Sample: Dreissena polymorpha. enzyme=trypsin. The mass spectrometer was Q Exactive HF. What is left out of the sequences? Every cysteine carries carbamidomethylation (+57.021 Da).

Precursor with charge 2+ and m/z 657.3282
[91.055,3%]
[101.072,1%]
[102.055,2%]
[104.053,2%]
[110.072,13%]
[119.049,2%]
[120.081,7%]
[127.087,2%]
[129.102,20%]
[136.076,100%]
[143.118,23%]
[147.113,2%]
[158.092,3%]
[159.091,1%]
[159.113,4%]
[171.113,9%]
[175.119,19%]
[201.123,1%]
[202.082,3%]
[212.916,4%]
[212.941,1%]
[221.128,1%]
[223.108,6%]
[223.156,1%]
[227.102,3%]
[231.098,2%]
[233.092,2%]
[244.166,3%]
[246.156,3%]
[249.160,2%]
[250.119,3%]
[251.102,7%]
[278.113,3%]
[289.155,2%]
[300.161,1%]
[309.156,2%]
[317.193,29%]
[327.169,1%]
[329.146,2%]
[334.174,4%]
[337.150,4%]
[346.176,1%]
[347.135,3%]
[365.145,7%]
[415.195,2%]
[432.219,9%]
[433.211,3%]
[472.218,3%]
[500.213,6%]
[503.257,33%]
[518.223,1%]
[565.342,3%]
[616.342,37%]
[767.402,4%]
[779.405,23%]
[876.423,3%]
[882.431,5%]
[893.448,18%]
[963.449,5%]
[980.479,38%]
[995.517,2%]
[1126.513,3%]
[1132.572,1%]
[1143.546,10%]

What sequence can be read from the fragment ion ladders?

The precursor appears at m/z 657.3282 with charge 2+; its neutral mass is 1312.642 Da.

y series from the C-terminal end, starting value H2O + H+ (19.018):
y1 175.119: +156.101 = R
y2 246.156: +71.037 = A
y3 317.193: +71.037 = A
y4 432.219: +115.026 = D
y5 503.257: +71.038 = A
y6 616.342: +113.085 = L/I
y7 779.405: +163.063 = Y
y8 893.448: +114.043 = N
y9 980.479: +87.031 = S
y10 1143.546: +163.067 = Y
Difference between MH+ and the last y ion: 170.10 = a gap that may be A + V, or G + L/I (this step gives no order)

b series read N-terminus first; origin at a proton (1.007):
b2 171.113: +170.106 = a gap that may be A + V, or G + L/I (this step gives no order)
b3 334.174: +163.061 = Y
b? 882.431: +548.257 = residues left unassigned

That gives [gap 170.106]YSNYLADAAR; these steps do not settle the rest. Leu and Ile weigh the same, so both are written L.

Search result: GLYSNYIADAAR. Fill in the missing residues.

- GL: calculated 170.106, observed 170.106
Peptide mass: 1312.641 Da (calculated).

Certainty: secure
Assigned peaks:
mz,ion
136.08,imm Y
143.12,a2
158.09,y1-NH3
171.11,b2
175.12,y1
202.08,int SN
223.11,int YS-CO
233.09,int YS-H2O
246.16,y2
250.12,int NY-CO
251.10,int YS
278.11,int NY
317.19,y3
329.15,int ADAA
334.17,b3
347.14,int YSN-H2O
365.15,int YSN
415.20,y4-NH3
432.22,y4
503.26,y5
518.22,b5-NH3
616.34,y6
779.41,y7
876.42,y8-NH3
882.43,b8
893.45,y8
963.45,y9-NH3
980.48,y9
1126.51,y10-NH3
1143.55,y10